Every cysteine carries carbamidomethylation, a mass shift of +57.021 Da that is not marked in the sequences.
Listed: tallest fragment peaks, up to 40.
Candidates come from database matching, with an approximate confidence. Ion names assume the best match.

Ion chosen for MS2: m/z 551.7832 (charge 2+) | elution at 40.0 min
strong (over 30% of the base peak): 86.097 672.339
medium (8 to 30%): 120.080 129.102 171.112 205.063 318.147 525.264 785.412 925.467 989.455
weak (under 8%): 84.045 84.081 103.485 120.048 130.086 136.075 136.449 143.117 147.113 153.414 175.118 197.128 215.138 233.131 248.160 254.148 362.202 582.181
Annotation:
* 147.113 = y1
* 248.160 = y2
* 362.202 = y3
* 525.264 = y4
* 672.339 = y5
* 785.412 = y6
* 171.112 = b2
* 318.147 = b3
* 129.102 = y1-18
* 130.086 = y1-17
* 254.148 = b3-64
* 143.117 = a2
* 205.063 = int GM(+15.99)
* 84.081 = Imm-K-17
* 86.097 = Imm-L/I
* 120.080 = Imm-F
* 136.075 = Imm-Y
Peptide call: IGM(+15.99)IFYNTK
Estimated probability: 0.99
Modified residues: oxidation on M3 | Elemental formula: C51H79N11O14S | Theoretical neutral mass: 1101.5529 Da | Precursor mass error: -0.9 ppm | Intensity explained: 82% | Bonds covered: 7 of 8 | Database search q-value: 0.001 | Precursor neutral mass: 1101.552 Da

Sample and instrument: The sample analysed here came from Paramecium tetraurelia. Enzyme: trypsin. Which instrument? timsTOF Pro 2.